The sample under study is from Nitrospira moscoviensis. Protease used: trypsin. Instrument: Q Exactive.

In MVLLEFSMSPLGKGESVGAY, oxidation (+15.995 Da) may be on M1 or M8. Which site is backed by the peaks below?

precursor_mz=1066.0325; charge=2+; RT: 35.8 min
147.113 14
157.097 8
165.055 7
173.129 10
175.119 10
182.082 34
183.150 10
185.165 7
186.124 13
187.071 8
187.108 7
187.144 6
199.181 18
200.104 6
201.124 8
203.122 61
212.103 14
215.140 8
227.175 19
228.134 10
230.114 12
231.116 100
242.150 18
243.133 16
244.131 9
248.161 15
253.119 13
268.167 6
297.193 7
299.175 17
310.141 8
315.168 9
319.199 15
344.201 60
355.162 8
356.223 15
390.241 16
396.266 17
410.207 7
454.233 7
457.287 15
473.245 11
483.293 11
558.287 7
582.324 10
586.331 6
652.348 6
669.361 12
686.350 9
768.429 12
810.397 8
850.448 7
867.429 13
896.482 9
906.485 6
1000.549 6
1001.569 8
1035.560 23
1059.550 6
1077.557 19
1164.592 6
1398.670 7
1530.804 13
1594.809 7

site: M8 | peptide: MVLLEFSM[Oxidation]SPLGKGESVGAY. The ions b2 at 231.116, b3 at 344.201 and b4 at 457.287 fit M8 and not M1.

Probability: 99%
Interpreted peaks:
182.082	y1
203.122	a2
228.134	internal VGA
231.116	b2
244.131	internal SVG
253.119	y2
268.167	internal PLG
310.141	y3
315.168	internal KGE
344.201	b3
457.287	b4
582.324	internal PLGKGE
586.331	b5
810.397	y8
867.429	y9
1059.550	y11-H2O
1077.557	y11
1164.592	y12
1398.670	y14